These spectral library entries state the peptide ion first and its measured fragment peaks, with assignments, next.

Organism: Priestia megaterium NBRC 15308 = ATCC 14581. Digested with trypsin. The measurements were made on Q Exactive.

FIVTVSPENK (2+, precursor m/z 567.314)
82.40   1 | 84.05   5 "immonium E-H2O" | 84.08   16 "immonium K-NH3" | 86.10   95 "immonium L/I"
87.06   1 "immonium N" | 102.06   4 "immonium E" | 103.05   1 | 104.05   2
112.09   2 | 120.08   100 "immonium F" | 127.09   2 | 128.11   4
129.10   16 "y1-H2O+" | 129.76   1 | 130.06   9 | 130.09   7 "y1-NH3+"
136.08   7 | 147.04   1 | 147.11   9 "y1+" | 155.08   1
159.09   4 | 169.10   1 | 170.06   1 | 173.13   7 "int(VT-CO)"
175.12   9 | 183.11   8 "int(VT-H2O)" | 185.09   3 "int(SP)" | 185.16   7 "int(IV-CO)"
187.14   2 | 188.31   1 | 199.07   1 | 199.11   1 "int(PE-CO)"
201.12   9 "int(VT)" | 209.09   2 "int(PE-H2O)" | 213.12   1 | 213.16   1 "int(IV)"
214.12   3 | 215.14   2 | 226.12   5 | 227.10   5 "int(PE)"
233.16   99 "a2+" | 244.13   2 "y2-NH3+" | 261.16   45 "b2+" | 278.16   4
282.18   2 | 322.19   12 | 323.19   21 | 341.14   4 "int(PEN)"
342.13   1 | 372.19   1 "y3-H2O+" | 419.35   1 | 420.23   2
469.24   2 "y4-H2O+" | 487.25   16 "y4+" | 574.28   5 "y5+" | 774.39   2 "y7+"
864.71   2 | 870.31   1
Estimated probability: 95%

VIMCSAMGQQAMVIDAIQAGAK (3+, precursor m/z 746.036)
157.13   4 | 169.06   6 | 183.11   5 | 185.16   100 "a2+"
186.09   19 "int(GQ)" | 187.07   4 "int(DA)" | 193.10   6 | 200.10   9 "int(QA)"
200.14   4 "y2-H2O+" | 201.12   5 "y2-NH3+" | 203.08   7 "int(AM)" | 203.12   8 "int(MV-CO)"
213.16   50 "b2+" | 218.15   9 "y2+" | 229.12   9 "int(ID)" | 231.12   7 "int(MV)"
235.06   11 "int(MC)" | 240.10   7 | 242.15   6 "int(IQ)" | 257.13   10 "int(QQ)"
275.17   20 "y3+" | 297.12   11 | 299.18   6 | 300.15   15 "int(IDA)"
310.15   4 | 311.13   10 | 313.19   6 "int(AIQ)" | 314.15   5 "int(GQQ)"
317.13   10 "int(MGQ)" | 328.16   7 "int(QQA)" | 346.21   48 "y4+" | 361.15   5
368.16   4 | 385.18   7 "int(GQQA)" | 393.12   5 "int(MCSA)" | 397.17   5
399.22   5 "int(VIDA)" | 413.19   5 | 428.21   6 "int(DAIQ)" | 445.18   4 "int(MGQQ)"
447.21   4 "b4+" | 456.26   13 | 457.24   19 "y5-NH3+" | 474.19   4
474.27   31 "y5+" | 499.25   9 | 516.22   11 | 542.24   4
587.26   5 "b6-H2O+" | 587.35   33 "y6+" | 605.28   15 "b6+" | 658.39   51 "y7+"
736.32   8 "b7+" | 773.41   74 "y8+" | 777.30   4 | 837.30   6
886.50   69 "y9+" | 890.33   8 | 908.34   11 | 985.57   28 "y10+"
1103.46   5 "b11-NH3+" | 1116.61   16 "y11+" | 1120.50   17 "b11+" | 1187.65   9 "y12+"
Estimated probability: 99%